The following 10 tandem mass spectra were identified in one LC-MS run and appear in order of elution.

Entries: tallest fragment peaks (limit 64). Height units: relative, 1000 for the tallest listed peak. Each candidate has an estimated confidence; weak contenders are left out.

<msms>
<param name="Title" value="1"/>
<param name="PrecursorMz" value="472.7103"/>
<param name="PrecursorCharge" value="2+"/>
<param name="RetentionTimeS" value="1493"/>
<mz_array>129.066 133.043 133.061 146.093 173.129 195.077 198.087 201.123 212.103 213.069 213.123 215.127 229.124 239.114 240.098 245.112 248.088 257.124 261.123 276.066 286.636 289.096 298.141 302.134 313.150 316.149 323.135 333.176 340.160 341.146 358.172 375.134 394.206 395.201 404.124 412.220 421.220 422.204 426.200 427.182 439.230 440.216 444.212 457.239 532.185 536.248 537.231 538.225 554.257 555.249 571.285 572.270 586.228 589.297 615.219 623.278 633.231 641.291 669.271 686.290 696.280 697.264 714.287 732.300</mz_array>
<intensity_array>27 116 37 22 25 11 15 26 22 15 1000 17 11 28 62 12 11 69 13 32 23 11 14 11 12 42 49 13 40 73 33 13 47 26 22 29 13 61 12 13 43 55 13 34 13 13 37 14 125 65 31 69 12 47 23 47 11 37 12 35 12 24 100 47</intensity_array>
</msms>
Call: QQTVDC(cam)PP (confidence 0.99)
Peak identities: 213.12 y2, 554.26 b5-H2O, 133.04 imm(C(cam)), 714.29 b6-H2O, 341.15 b3-NH3, 572.27 b5, 257.12 b2, 240.10 b2-NH3, 440.22 b4-NH3, 732.30 b6, 439.23 b4-H2O, 316.15 int. TVD, 340.16 b3-H2O, 457.24 b4, 358.17 b3, 276.07 int. DC(cam), 239.11 b2-H2O, 201.12 int. TV, 173.13 int. TV-CO, 298.14 int. TVD-H2O, 444.21 int. QTVD, 375.13 int. VDC(cam)

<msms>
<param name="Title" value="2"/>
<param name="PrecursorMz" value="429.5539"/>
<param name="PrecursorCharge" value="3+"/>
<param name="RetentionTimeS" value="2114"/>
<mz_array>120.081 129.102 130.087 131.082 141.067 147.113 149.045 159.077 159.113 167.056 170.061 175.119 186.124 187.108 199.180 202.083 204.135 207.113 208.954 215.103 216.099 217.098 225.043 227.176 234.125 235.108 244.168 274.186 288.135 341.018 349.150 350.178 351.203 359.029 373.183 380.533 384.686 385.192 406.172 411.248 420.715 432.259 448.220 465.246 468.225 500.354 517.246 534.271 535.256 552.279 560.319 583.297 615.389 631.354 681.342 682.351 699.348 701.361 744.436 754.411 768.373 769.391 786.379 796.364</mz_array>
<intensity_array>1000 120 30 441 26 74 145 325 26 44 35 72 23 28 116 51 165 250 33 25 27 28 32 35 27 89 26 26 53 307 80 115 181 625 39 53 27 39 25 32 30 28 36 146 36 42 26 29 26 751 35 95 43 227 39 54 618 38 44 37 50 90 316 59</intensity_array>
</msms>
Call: FPSSVSVGDHVR (confidence 0.98)
Peak identities: 120.08 imm(F), 583.30 y5, 769.39 y7, 175.12 y1, 682.35 y6, 380.53 y11(3+), 411.25 y3, 274.19 y2
Probable second peptide in the scan: ASFSNFGK, 2+, precursor 429.21. Ions: 147.11 y1, 159.08 b2, 204.14 y2, 351.20 y3, 465.25 y4, 552.28 y5, 699.35 y6, 786.38 y7

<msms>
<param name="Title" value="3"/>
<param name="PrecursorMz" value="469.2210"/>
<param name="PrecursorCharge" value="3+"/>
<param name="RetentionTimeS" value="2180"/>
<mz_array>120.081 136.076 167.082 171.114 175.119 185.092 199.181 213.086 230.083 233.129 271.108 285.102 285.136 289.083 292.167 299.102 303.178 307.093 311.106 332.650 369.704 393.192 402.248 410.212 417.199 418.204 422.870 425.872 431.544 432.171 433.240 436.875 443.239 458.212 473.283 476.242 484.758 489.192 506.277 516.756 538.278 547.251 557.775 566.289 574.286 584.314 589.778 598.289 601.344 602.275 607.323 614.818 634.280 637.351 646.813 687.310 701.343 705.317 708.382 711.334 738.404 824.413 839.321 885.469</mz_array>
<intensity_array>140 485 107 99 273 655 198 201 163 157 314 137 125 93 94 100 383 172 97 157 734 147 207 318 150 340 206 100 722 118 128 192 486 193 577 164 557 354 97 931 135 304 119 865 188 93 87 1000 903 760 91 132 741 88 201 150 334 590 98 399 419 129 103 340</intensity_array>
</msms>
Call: HM(ox)FGLVASEDAGR (confidence 0.99)
Peak identities: 602.28 b5, 634.28 y6, 705.32 y7, 303.18 y3, 489.19 b4, 418.20 y4, 701.34 b6, 547.25 y5, 175.12 y1, 687.31 y7-H2O, 120.08 imm(F), 285.10 b2, 538.28 b5-CH4SO, 432.17 b3, 708.38 b7-CH4SO
Probable second peptide in the scan: DPYM(ox)FHQANLR, 3+, precursor 469.89. Ions: 213.09 b2, 402.25 y3, 473.28 y4, 601.34 y5, 738.40 y6, 885.47 y7

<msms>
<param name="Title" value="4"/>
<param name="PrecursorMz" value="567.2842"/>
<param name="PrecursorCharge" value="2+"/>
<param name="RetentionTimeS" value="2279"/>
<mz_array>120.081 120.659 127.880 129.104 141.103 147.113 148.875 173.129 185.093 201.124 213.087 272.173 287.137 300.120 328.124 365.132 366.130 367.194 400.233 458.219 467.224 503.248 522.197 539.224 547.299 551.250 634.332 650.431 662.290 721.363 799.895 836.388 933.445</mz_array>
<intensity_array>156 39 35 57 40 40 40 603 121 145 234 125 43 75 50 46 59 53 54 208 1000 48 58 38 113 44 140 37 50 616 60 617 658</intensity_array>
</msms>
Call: SLPDSSFQPR (confidence 0.99)
Peak identities: 467.22 y8(2+), 933.45 y8, 836.39 y7, 721.36 y6, 173.13 a2, 213.09 int. PD, 458.22 y8-H2O(2+), 120.08 imm(F), 201.12 b2, 634.33 y5, 272.17 y2, 185.09 int. PD-CO, 547.30 y4, 300.12 int. PDS, 400.23 y3

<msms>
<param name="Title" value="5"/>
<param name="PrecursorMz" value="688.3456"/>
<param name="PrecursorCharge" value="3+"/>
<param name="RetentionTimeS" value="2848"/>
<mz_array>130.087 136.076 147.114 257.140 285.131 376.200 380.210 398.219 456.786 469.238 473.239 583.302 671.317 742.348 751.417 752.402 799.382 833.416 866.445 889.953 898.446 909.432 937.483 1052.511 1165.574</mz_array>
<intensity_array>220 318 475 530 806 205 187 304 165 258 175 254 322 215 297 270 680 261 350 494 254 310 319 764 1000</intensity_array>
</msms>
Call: HFIDTGAGVIDADYRGEVK (confidence 0.99)
Peak identities: 1165.57 y10, 285.13 b2, 1052.51 y9, 799.38 b8, 257.14 a2, 889.95 y17(2+), 147.11 y1, 866.45 y7, 671.32 b6, 937.48 y8, 136.08 imm(Y), 909.43 b17(2+), 398.22 b3, 751.42 y6, 833.42 y16(2+), 469.24 y8(2+), 583.30 y10(2+), 898.45 b9, 130.09 y1-NH3, 742.35 b7, 380.21 b3-H2O

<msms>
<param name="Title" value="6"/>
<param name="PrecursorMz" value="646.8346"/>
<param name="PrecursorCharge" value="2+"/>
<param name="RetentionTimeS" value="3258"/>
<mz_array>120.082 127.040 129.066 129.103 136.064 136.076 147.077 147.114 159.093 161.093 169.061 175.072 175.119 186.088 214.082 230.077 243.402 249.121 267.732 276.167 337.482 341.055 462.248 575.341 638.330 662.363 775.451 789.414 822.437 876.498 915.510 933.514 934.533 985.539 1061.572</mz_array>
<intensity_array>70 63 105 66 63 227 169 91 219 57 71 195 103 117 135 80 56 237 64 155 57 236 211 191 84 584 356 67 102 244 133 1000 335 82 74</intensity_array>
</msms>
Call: SSGQGTLSLWTR (confidence 0.99)
Peak identities: 933.51 y8, 662.36 y5, 775.45 y6, 876.50 y7, 159.09 imm(W), 462.25 y3, 175.07 b2, 575.34 y4, 147.08 a2, 276.17 y2, 214.08 b3-H2O, 915.51 y8-H2O, 186.09 int. GQ, 175.12 y1, 638.33 precursor-NH3(2+), 1061.57 y9

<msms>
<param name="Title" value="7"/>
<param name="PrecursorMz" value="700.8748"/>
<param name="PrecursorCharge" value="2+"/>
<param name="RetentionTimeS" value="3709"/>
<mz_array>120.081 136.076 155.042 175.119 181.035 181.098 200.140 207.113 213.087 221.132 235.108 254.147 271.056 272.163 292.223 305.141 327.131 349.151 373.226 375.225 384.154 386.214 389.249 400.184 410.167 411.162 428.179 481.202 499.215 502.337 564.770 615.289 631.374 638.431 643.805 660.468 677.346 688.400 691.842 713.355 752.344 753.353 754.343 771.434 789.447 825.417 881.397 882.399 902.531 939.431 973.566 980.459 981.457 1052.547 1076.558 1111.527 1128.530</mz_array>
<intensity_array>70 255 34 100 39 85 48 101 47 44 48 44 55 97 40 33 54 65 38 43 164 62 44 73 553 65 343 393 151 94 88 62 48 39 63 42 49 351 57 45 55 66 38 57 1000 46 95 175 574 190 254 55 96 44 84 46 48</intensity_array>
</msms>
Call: (pyro)-QTNTAITGELTLR (confidence 0.99)
Peak identities: 789.45 y7, 902.53 y8, 410.17 b4-H2O, 481.20 b5-H2O, 688.40 y6, 428.18 b4, 973.57 y9, 499.22 b5, 175.12 y1, 272.16 int. ITG, 881.40 b9-H2O, 502.34 y4, 400.18 a4, 771.43 y7-H2O, 327.13 b3, 631.37 y5, 213.09 b2, 389.25 y3

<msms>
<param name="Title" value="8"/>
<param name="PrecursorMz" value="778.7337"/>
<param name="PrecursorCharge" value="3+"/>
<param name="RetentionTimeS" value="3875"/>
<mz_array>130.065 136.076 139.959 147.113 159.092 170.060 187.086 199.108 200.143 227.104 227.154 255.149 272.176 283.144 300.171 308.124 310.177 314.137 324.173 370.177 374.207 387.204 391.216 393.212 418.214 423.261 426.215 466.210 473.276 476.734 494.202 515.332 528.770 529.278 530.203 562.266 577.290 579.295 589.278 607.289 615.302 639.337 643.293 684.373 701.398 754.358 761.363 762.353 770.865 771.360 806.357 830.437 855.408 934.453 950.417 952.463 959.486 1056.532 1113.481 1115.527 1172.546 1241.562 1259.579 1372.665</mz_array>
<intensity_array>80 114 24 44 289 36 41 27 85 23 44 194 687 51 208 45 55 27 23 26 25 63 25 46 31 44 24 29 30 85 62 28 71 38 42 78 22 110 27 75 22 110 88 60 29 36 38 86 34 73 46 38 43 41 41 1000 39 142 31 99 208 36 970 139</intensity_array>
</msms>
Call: LPYVPNPPPTTTPEEADILNR (confidence 0.90)
Peak identities: 1056.53 y9, 136.08 imm(Y), 579.30 y10(2+), 528.77 y9(2+), 684.37 b6, 959.49 y8, 830.44 y7, 473.28 b4, 701.40 y6, 515.33 y4, 374.21 b3

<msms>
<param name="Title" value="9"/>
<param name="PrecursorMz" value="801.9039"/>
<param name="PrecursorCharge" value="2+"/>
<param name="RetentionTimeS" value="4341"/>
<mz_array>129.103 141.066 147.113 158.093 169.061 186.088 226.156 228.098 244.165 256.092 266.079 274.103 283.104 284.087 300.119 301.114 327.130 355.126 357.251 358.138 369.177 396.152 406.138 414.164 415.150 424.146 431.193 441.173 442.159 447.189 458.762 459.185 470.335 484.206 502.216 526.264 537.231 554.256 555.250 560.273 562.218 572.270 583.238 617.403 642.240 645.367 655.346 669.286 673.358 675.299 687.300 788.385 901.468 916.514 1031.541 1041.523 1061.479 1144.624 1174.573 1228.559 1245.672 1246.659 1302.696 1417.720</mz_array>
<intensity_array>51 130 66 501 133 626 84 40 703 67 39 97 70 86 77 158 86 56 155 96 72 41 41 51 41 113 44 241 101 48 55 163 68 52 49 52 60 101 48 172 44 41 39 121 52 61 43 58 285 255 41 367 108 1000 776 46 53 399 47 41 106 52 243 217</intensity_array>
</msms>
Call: NADGTIDPSDFLLPK (confidence 0.99)
Peak identities: 916.51 y8, 1031.54 y9, 244.17 y2, 186.09 b2, 158.09 a2, 1144.62 y10, 673.36 int. PSDFLL, 1302.70 y12, 441.17 b5-H2O, 1417.72 y13, 560.27 int. PSDFL, 459.19 b5, 301.11 b3, 357.25 y3, 169.06 b2-NH3, 617.40 y5, 1245.67 y11, 554.26 b6-H2O, 442.16 b5-NH3, 274.10 int. DGT, 358.14 b4, 284.09 b3-NH3, 226.16 y2-H2O, 300.12 int. DPS, 283.10 b3-H2O, 470.34 y4, 256.09 int. DGT-H2O, 147.11 y1, 669.29 b7-H2O, 458.76 y8(2+), 129.10 y1-H2O, 447.19 int. PSDF, 555.25 b6-NH3, 431.19 a5, 415.15 int. DPSD, 687.30 b7, 572.27 b6, 1228.56 b12-H2O

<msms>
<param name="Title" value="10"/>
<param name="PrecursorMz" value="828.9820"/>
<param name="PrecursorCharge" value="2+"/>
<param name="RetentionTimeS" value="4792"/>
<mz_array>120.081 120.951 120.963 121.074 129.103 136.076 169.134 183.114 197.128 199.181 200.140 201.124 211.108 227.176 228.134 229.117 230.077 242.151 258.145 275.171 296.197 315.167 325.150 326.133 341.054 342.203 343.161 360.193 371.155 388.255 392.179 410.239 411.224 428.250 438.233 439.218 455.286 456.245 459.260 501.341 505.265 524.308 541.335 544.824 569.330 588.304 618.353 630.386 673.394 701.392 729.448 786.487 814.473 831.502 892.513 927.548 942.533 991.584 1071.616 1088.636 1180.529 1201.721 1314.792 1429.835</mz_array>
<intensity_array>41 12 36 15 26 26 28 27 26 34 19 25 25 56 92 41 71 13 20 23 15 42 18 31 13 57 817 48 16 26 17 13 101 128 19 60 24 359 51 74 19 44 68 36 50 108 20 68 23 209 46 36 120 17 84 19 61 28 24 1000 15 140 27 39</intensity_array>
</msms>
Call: INDLLPVYVELLQK (confidence 0.99)
Peak identities: 1088.64 y9, 343.16 b3, 456.25 b4, 701.39 int. PVYVEL, 1201.72 y10, 428.25 a4, 588.30 int. PVYVE, 228.13 b2, 892.51 y7, 501.34 y4, 230.08 int. ND, 541.34 a5, 630.39 y5, 439.22 b4-NH3, 342.20 int. DLL, 227.18 int. LL, 459.26 int. PVYV, 569.33 b5, 360.19 int. PVY, 729.45 y6, 315.17 a3, 229.12 int. DL, 1429.84 y12, 544.82 y9(2+), 199.18 int. LL-CO, 326.13 b3-NH3, 991.58 y8, 169.13 int. PV-CO, 1314.79 y11, 197.13 int. PV, 388.26 y3, 136.08 imm(Y), 129.10 y1-H2O, 211.11 b2-NH3, 201.12 int. DL-CO, 455.29 int. VELL, 1071.62 y9-NH3, 275.17 y2, 258.15 y2-NH3, 200.14 a2, 438.23 b4-H2O, 505.27 int. YVEL, 325.15 b3-H2O, 392.18 int. YVE, 242.15 int. LQ

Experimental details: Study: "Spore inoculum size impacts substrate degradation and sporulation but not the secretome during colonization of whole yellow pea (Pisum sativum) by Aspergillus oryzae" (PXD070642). Species listed for the study: Lathyrus oleraceus and Aspergillus oryzae RIB40. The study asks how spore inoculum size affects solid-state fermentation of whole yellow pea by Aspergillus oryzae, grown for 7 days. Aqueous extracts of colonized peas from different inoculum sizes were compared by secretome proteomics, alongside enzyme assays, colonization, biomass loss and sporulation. Aqueous extracts of colonized peas; SDC lysis, TCEP/CAA reduction-alkylation, Lys-C/trypsin digestion, C18 cleanup; nanoLC C18 85 min gradient, Orbitrap Exploris 480 DDA HCD, technical triplicates. Sample conditions: material: aqueous extract of colonized pea; time: 7 days; medium: whole yellow pea (solid-state fermentation). The protein sample was treated with trypsin for digestion. The measurements were made on Orbitrap Exploris 480.